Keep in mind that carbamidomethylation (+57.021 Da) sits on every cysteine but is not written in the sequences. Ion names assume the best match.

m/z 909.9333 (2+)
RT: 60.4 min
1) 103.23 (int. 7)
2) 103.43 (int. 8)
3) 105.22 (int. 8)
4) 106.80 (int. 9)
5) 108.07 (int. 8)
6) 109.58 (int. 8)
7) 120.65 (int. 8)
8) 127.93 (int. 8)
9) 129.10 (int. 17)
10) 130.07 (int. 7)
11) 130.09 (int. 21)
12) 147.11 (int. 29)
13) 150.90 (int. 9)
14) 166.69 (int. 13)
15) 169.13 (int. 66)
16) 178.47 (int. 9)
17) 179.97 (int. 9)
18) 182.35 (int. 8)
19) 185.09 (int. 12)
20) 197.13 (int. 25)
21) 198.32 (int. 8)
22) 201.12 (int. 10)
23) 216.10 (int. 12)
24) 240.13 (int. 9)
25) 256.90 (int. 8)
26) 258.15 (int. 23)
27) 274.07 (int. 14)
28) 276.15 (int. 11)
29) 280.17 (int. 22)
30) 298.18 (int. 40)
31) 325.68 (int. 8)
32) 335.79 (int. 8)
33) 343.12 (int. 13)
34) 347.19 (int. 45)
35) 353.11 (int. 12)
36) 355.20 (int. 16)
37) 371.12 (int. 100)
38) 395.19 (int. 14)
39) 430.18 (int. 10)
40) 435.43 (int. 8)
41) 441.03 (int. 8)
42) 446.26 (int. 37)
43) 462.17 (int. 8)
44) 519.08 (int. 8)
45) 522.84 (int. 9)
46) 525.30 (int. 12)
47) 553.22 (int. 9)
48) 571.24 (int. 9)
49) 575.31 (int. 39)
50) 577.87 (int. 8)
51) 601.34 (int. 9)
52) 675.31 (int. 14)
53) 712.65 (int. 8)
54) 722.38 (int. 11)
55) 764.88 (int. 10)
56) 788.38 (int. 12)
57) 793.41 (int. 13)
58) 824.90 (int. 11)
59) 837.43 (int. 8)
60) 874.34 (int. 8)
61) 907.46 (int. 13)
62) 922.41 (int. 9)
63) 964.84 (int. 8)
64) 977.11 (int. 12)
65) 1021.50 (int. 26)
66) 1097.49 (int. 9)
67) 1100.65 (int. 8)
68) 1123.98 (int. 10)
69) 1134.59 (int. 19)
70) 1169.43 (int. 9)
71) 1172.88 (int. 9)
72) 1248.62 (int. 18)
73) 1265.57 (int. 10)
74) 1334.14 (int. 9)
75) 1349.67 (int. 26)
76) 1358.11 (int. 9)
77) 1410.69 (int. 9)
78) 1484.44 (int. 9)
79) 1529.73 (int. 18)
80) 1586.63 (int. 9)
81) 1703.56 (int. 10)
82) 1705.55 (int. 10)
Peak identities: {"147.11": "y1 +K", "276.15": "y2 +E", "347.19": "y3 +A", "446.26": "y4 +V", "575.31": "y5 +E", "722.38": "y6 +F", "793.41": "y7 +A", "907.46": "y8 +N", "1021.50": "y9 +N", "1134.59": "y10 +L", "1248.62": "y11 +N", "1349.67": "y12 +T", "274.07": "b2 +[+43.0058]-DD", "371.12": "b3 +P", "571.24": "b5 +VT", "1097.49": "b10", "129.10": "y1-H2O", "130.09": "y1-NH3", "258.15": "y2-H2O", "764.88": "y14-NH3 2+", "353.11": "b3-H2O", "553.22": "b5-H2O", "343.12": "a3", "169.13": "int PV-CO", "197.13": "int PV", "201.12": "int VT", "216.10": "int TN", "280.17": "int PVT-H2O", "298.18": "int PVT", "525.30": "int PVTNL"}
Ranked matches: {"[+43.0058]-DDPVTNLNNAFEVAEK": "99%"}
Modified residues: carbamylation on the N-terminus; Molecular formula: C77H119N21O30; Precursor mass error: +4.9 ppm; Intensity explained: 59%; Backbone bonds with an ion: 14 of 15; Precursor neutral mass: 1817.852 Da; Stretches of unproven order: D1-D2

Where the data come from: Organism(s): Homo sapiens. Sample details: clinical group: histologically normal; time: adult; material: esophagus; extract: basic reversed-phase peptide fractionation; method: basic reversed-phase fractionation, LTQ Orbitrap Velos; fraction: 02. The peptides result from digestion with trypsin. Fragment ions were generated by HCD.